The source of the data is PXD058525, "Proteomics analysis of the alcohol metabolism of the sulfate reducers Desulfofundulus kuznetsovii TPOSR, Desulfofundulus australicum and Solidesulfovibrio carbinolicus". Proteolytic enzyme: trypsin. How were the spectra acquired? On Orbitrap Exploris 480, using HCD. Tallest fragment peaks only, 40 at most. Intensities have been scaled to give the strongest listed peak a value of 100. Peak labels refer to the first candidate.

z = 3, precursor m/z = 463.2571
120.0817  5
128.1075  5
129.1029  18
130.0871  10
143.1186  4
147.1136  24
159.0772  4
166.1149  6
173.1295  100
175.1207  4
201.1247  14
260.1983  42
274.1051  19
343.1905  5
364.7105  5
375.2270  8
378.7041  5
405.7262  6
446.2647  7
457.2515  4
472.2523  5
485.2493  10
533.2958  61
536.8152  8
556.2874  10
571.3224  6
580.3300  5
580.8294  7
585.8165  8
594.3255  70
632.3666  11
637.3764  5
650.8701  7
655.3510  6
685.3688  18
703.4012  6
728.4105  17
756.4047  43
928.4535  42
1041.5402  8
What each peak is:
147.1136	y1 +K
260.1983	y2 +L
375.2270	y3 +D
446.2647	y4 +A
533.2958	y5 +S
632.3666	y6 +V
703.4012	y7 +A
536.8152	y10^2 +RVN
594.3255	y11^2 +D
650.8701	y12^2 +I
201.1247	b2 +SI
472.2523	b4 +DR
571.3224	b5 +V
685.3688	b6 +N
343.1905	b6^2
756.4047	b7 +A
378.7041	b7^2
129.1029	y1-H2O
130.0871	y1-NH3
585.8165	y11-NH3^2
173.1295	a2
728.4105	a7
457.2515	precursor-H2O^3
159.0772	SA internal
274.1051	SAD internal
485.2493	DRVN internal
Matches:
- SIDRVNAVSADLK	0.99
Modifications: none; Molecular formula: C58H102N18O21; Theoretical neutral mass: 1386.7467 Da; Intensity explained: 82%; Cleavages seen: 12 of 12; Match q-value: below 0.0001; Protein match: Chemotaxis protein (C3Y92_16585, A0A4P6HNF8); Residues: 480-492; Stretches of unproven order: none